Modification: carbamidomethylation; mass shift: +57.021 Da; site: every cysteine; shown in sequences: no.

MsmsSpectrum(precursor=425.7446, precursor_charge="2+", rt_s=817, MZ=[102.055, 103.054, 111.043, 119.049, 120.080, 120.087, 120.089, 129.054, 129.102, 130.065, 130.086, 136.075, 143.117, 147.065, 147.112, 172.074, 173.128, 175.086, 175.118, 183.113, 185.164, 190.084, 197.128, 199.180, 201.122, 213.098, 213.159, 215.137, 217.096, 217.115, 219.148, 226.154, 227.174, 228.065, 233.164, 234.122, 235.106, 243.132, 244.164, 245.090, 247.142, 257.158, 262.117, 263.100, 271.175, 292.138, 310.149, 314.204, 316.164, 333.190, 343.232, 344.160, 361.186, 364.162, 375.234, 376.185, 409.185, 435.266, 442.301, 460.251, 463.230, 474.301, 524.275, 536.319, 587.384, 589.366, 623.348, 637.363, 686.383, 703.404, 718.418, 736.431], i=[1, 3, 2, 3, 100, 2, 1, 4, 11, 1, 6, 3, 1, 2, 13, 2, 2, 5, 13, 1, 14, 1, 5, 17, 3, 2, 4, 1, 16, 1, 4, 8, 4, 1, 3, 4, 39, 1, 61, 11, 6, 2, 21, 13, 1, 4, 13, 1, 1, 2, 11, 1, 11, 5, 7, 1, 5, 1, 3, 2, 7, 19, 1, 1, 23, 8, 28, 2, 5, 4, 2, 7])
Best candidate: FNFVVPK
P(correct): 0.99
Chemical formula: C43H63N9O9
Explained intensity: 50%
Protein match: Uncharacterized protein (DDB_G0270390, Q55BS3)
Location: 577-583
Neutral mass: 849.475 Da
Peak identities: {"120.08": "F immonium", "129.10": "y1-H2O", "130.09": "y1-NH3", "147.11": "y1", "197.13": "internal-VP", "219.15": "internal-FV-CO", "226.15": "y2-H2O", "234.12": "a2", "244.16": "y2", "245.09": "b2-NH3", "247.14": "internal-FV", "262.12": "b2", "343.23": "y3", "361.19": "internal-NFV", "409.19": "b3", "442.30": "y4", "460.25": "internal-NFVV", "589.37": "y5", "686.38": "y6-NH3", "703.40": "y6"}

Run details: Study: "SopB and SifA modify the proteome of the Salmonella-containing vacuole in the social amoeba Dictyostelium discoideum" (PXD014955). The study's record names Dictyostelium discoideum and Salmonella enterica subsp. enterica serovar Typhimurium str. 14028S. Sample conditions: fraction: gel slice 4. Proteolytic enzyme: trypsin. Instrument and fragmentation method: Q Exactive, HCD.